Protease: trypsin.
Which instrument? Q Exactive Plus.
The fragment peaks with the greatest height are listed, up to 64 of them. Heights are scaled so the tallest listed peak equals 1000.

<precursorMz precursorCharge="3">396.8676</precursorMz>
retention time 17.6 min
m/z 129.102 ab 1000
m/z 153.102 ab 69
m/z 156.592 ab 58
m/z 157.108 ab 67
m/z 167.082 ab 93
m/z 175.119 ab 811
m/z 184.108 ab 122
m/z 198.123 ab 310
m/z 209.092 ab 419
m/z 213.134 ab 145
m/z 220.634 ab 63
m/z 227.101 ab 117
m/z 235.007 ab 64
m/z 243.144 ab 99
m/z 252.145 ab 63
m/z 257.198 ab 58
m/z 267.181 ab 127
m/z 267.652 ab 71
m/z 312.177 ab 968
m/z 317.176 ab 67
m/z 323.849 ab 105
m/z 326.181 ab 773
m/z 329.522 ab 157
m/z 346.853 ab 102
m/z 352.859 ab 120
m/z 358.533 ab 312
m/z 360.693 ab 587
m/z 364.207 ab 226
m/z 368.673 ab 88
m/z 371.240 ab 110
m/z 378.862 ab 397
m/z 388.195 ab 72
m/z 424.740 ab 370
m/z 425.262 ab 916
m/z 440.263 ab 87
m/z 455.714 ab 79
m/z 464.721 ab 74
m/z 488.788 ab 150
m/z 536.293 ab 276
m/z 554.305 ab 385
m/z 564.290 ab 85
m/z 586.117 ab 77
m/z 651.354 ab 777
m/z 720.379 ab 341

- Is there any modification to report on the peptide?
  Yes, it bears phosphorylation on S4.

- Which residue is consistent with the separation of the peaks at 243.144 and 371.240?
  The gap is 128.096, which matches lysine (K), residue mass 128.095.

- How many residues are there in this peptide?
  9 residues.

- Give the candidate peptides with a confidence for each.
  NKKS(ph)PEIHR (firm)

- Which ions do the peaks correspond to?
  175.12 is y_1 | 312.18 is y_2 | 156.59 is y_2++ | 425.26 is y_3 | 213.13 is y_3++ | 554.31 is y_4 | 651.35 is y_5 | 326.18 is y_5++ | 243.14 is b_2 | 371.24 is b_3 | 157.11 is y_1-H2O | 536.29 is y_4-H2O | 317.18 is y_5-H2O++ | 720.38 is y_6-H3PO4 | 360.69 is y_6-H3PO4++ | 424.74 is y_7-H3PO4++ | 464.72 is y_7-H2O++ | 488.79 is y_8-H3PO4++ | 440.26 is b_4-H3PO4 | 220.63 is b_4-H3PO4++ | 364.21 is precursor-H3PO4+++ | 209.09 is int(PE-H2O) | 227.10 is int(PE) | 257.20 is int(KK)

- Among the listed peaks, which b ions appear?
  b2 and b3.

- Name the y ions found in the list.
  y1, y2, y3, y4 and y5.

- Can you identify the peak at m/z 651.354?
  The ion at m/z 651.354 is y_5, corresponding to the last 5 residues (PEIHR), charge 1+.